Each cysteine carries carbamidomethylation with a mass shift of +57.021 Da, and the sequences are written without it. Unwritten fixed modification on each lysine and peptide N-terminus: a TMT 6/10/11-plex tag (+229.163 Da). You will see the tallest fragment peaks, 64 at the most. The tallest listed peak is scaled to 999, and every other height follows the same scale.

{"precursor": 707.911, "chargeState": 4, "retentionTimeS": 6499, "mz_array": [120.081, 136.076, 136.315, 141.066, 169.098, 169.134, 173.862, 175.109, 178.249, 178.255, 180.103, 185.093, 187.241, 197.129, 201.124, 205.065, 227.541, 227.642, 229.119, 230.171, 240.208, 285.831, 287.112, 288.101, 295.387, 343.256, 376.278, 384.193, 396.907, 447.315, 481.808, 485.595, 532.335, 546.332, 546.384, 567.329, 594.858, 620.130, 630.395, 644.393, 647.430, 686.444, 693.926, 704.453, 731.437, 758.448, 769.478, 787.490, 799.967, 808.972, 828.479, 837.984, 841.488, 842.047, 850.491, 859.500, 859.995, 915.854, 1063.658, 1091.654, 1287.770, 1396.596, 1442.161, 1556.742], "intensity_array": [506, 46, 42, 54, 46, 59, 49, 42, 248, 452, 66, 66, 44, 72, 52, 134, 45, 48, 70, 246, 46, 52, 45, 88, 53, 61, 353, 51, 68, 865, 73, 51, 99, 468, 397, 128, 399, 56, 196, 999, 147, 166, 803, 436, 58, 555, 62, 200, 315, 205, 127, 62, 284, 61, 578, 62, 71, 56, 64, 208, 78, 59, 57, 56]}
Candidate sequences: {"VKEFEPVVETTFLM[Oxidation]GTVAK": "99%"}
Mods: oxidation on M14
Calculated monoisotopic mass: 2827.6014 Da
Cleavages seen: 13 of 18
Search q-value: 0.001
From protein: FAD:protein FMN transferase (Dhaf_1504, B8FP31)
Protein positions: 36-54
Marked peaks: 376.278 is y1, 447.315 is y2, 546.384 is y3, 647.430 is y4, 704.453 is y5, 481.808 is b4(2+), 1091.654 is b5, 546.332 is b5(2+), 594.858 is b6(2+), 1287.770 is b7, 644.393 is b7(2+), 693.926 is b8(2+), 758.448 is b9(2+), 808.972 is b10(2+), 859.500 is b11(2+), 686.444 is y5-H2O, 787.490 is y6-CH4SO, 799.967 is b10-H2O(2+), 850.491 is b11-H2O(2+), 1063.658 is a5, 169.134 is int. PV-CO, 197.129 is int. PV, 201.124 is int. TV, 205.065 is int. M[Oxidation]G, 229.119 is int. VE, 120.081 is imm. F, 230.171 is cleaved tag, 859.995 is b11(2+) M+1

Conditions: Sampled organism(s): Desulfitobacterium hafniense DCB-2. The sample: strain: DCB-2; material: cells; extract: OFF-Gel peptide fraction; fraction: 03. Enzyme used for proteolysis: trypsin. Instrument and fragmentation method: Orbitrap Fusion Lumos, HCD.